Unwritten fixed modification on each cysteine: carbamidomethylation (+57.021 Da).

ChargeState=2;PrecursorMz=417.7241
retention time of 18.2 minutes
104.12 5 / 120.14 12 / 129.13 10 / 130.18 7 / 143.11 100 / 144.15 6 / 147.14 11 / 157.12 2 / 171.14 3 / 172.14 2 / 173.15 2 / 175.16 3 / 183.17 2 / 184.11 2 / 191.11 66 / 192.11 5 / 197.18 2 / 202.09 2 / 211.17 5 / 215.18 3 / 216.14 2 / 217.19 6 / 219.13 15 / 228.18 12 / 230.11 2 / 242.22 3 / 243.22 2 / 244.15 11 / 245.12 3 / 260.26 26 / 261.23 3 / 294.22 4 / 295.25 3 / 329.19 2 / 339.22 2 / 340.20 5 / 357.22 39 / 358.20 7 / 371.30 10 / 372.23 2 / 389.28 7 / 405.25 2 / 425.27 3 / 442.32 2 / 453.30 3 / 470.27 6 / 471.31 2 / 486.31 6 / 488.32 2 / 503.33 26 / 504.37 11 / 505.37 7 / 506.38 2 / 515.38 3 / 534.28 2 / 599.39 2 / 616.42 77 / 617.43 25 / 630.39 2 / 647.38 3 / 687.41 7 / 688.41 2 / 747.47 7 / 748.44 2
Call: SMLNELK
Confidence: almost certain, 99%
Lower-ranked matches: none found
Mods: none; Formula: C35H63N9O12S; Cleavages seen: 6 of 6; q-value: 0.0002; Protein: 3-hydroxypropionate--CoA ligase [ADP-forming] (Nmar_1309, A9A2G6); Species: Nitrosopumilus maritimus; Observed mass: 833.434 Da
Assignments: 104.12 imm. M | 129.13 y1-H2O | 147.14 y1 | 191.11 a2 | 219.13 b2 | 242.22 y2-H2O | 260.26 y2 | 371.30 y3-H2O | 389.28 y3 | 486.31 y4-NH3 | 503.33 y4 | 504.37 y4 13C | 599.39 y5-NH3 | 616.42 y5 | 617.43 y5 13C | 688.41 b6 | 747.47 y6 | 748.44 y6 13C

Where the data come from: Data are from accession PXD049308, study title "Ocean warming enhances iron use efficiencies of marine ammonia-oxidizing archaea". The sample originates from Nitrosopumilus maritimus SCM1. The study asks how growth temperature and iron availability interact to shape iron requirements and iron use efficiency in the marine ammonia-oxidizing archaeon Nitrosopumilus maritimus SCM1. Cultures were grown at 23, 27 and 32 °C under low-iron (250 nM) and high-iron (1.25 µM) conditions, and whole-cell proteomes were compared. Protease for the digest: trypsin. Spectra were acquired on Orbitrap Fusion. Low-resolution MS/MS; allow 0.5 m/z on fragment masses.